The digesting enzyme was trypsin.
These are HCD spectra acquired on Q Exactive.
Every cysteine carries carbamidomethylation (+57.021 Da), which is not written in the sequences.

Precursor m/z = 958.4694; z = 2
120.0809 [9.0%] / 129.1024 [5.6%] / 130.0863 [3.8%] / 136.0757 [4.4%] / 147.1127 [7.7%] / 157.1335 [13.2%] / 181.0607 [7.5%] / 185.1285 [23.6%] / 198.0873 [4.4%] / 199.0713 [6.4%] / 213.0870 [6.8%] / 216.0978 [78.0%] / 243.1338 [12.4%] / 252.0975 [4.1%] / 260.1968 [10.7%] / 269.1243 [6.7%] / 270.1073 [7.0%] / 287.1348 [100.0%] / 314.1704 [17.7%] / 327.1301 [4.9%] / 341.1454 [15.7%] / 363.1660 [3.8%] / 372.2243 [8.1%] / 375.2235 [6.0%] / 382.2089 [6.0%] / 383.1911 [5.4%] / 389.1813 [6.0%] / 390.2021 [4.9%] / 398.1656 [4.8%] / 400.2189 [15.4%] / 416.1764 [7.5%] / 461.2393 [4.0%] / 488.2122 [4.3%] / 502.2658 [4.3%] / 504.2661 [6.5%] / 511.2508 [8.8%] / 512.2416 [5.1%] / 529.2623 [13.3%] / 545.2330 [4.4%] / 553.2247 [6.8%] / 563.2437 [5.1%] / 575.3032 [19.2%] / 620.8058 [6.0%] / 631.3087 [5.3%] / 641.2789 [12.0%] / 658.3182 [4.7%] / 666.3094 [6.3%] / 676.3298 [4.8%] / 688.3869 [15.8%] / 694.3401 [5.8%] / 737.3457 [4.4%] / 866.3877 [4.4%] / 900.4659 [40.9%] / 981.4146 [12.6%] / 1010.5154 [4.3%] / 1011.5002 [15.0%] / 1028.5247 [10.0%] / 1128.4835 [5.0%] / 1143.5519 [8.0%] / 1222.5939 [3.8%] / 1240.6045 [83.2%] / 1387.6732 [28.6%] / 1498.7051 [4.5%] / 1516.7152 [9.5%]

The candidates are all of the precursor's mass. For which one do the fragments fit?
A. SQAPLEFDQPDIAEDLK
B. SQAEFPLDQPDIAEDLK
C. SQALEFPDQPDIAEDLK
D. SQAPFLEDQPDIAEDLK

Best fit: C
Looking at matched b and y ions, we get 11 for A, 13 for B, 19 for C and 11 for D.

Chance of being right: 99%
What each peak is: Imm-F 120.0809, y1-H2O 129.1024, y1-NH3 130.0863, y1 147.1127, int. AL-CO 157.1335, int. AL 185.1285, b2-H2O 198.0873, b2-NH3 199.0713, int. PD 213.0870, b2 216.0978, int. LE 243.1338, y2 260.1968, b3-H2O 269.1243, b3-NH3 270.1073, b3 287.1348, int. ALE 314.1704, int. PDQ 341.1454, a4 372.2243, y3 375.2235, b4-H2O 382.2089, b4-NH3 383.1911, int. LEF 390.2021, b4 400.2189, int. ALEF 461.2393, int. FPDQ 488.2122, y4 504.2661, b5-H2O 511.2508, b5 529.2623, int. PDQPD 553.2247, y5 575.3032, y11 2+ 620.8058, int. PDIAED 641.2789, b6-H2O 658.3182, int. PDQPDI 666.3094, b6 676.3298, y6 688.3869, y12 2+ 694.3401, y8 900.4659, y9-H2O 1010.5154, y9-NH3 1011.5002, y9 1028.5247, y10 1143.5519, y11-H2O 1222.5939, y11 1240.6045, y12 1387.6732, y13-H2O 1498.7051, y13 1516.7152